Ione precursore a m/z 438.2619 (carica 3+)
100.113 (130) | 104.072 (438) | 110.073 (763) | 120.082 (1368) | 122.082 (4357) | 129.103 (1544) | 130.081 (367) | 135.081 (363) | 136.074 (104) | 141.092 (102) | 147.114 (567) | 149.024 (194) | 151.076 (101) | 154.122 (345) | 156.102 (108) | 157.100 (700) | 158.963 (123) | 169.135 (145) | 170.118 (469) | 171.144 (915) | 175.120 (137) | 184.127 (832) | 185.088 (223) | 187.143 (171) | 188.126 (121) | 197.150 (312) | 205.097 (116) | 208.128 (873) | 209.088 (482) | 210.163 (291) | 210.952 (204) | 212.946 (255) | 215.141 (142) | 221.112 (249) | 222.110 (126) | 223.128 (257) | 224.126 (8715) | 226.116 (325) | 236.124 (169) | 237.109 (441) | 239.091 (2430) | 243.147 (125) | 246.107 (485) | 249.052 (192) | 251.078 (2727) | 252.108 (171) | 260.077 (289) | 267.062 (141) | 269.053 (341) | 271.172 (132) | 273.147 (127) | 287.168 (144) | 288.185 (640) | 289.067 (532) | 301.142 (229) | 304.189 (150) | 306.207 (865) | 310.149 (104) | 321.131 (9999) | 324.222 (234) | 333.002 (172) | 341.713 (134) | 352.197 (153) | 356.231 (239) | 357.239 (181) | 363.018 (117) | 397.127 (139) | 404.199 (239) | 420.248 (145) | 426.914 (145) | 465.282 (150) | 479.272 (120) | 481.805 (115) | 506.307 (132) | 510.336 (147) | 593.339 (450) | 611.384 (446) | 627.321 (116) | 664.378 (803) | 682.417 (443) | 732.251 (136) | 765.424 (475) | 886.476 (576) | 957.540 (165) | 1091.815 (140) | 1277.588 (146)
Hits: {"NKIAGFATHLLK": "90%"}
Theoretical neutral mass: 1311.7663 Da; Share of listed intensity explained: 12%; Bond coverage: 7 of 11
Explained peaks: y1-18 = 129.103, F immonium = 120.082, H immonium = 110.073, y1 = 147.114, y5 = 611.384, y6 = 682.417, b2-17 = 226.116, b3 = 356.231, y3(2+) = 187.143, y9 = 957.540, y4 = 510.336, y6(2+) = 341.713, b2 = 243.147, y9(2+) = 479.272

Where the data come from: Species sampled: Paramecium tetraurelia. Sample conditions: material: whole-cell extract; time: beginning of sexual cycle (meiosis); medium: WGP medium, then starved; extract: anti-FLAG immunoprecipitate. Proteolysis was carried out with trypsin. Data acquired on Q Exactive.